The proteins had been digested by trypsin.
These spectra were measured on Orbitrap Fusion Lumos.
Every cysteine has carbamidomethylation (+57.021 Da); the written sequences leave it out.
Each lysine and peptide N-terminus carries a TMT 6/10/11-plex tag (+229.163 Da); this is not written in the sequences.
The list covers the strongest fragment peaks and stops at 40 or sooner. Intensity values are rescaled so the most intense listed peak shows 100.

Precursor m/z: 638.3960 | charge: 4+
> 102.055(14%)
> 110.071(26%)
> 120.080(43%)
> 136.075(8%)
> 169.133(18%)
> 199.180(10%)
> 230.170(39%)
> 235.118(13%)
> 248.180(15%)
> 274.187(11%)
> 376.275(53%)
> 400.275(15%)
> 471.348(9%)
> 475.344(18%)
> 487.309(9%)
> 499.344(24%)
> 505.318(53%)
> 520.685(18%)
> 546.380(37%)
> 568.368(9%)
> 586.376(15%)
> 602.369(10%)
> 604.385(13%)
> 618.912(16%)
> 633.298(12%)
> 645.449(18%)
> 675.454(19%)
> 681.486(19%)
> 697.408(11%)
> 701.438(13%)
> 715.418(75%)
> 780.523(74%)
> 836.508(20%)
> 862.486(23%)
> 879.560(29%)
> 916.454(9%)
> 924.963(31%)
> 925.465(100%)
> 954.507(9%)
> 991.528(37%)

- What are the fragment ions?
  y1 +K 376.275
y2 +V 475.344
y3 +A 546.380
y4 +V 645.449
y6 +PH 879.560
y7++ +K 618.912
y8++ +L 675.454
y10++ +PL 780.523
y10+++ 520.685
b2 +AV 400.275
b3 +V 499.344
b4 +S 586.376
b5 +E 715.418
b6 +F 862.486
b7 +E 991.528
b11++ 836.508
b4-H2O 568.368
b5-H2O 697.408
a3 471.348
PH internal 235.118
PLLK internal 681.486
imm E 102.055
imm H 110.071
imm F 120.080
cleaved tag 230.170

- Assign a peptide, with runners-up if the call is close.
  AVVSEFEPLLKPHVAVK
Certainty: confident